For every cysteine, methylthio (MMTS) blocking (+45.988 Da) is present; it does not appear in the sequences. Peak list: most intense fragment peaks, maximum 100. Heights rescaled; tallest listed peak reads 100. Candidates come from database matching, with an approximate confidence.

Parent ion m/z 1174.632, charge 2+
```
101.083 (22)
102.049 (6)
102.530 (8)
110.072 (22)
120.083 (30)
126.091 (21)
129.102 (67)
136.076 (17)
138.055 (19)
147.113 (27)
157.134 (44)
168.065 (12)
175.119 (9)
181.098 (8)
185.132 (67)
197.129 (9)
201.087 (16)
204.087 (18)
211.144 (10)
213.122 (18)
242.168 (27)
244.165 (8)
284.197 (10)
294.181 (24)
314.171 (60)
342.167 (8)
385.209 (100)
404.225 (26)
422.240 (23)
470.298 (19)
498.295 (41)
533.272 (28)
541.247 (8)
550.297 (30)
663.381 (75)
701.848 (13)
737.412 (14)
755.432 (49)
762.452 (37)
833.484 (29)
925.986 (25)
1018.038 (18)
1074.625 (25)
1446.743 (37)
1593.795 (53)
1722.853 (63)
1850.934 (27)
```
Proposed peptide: AIEALKEFNEEGALAVLQQFK
P(correct): 99%
Calculated monoisotopic mass: 2347.2424 Da | Explained intensity: 75% | Bond coverage: 16 of 20 | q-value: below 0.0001 | Neutral mass: 2347.249 Da | Residues whose order the peaks leave open: A1-I2, N9-E11, G12-A13
Annotation: immonium F at 120.083 | y1-18 at 129.102 | y1 at 147.113 | a2 at 157.134 | b2 at 185.132 | EA internal at 201.087 | LAV internal at 284.197 | y2 at 294.181 | b3 at 314.171 | b4 at 385.209 | y3 at 422.240 | a5 at 470.298 | b5 at 498.295 | y4-17 at 533.272 | y4 at 550.297 | y5 at 663.381 | b13^2 at 701.848 | b7-18 at 737.412 | b7 at 755.432 | y6 at 762.452 | y7 at 833.484 | y16^2 at 925.986 | y18^2 at 1018.038 | y10 at 1074.625 | y13 at 1446.743 | y15 at 1722.853 | y16 at 1850.934

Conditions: The material is from Gallus gallus. The sample: strain: specific-pathogen-free White Leghorn; material: spleen; time: 4 days post-infection. For digestion, trypsin was used. Analysis was carried out on Q Exactive.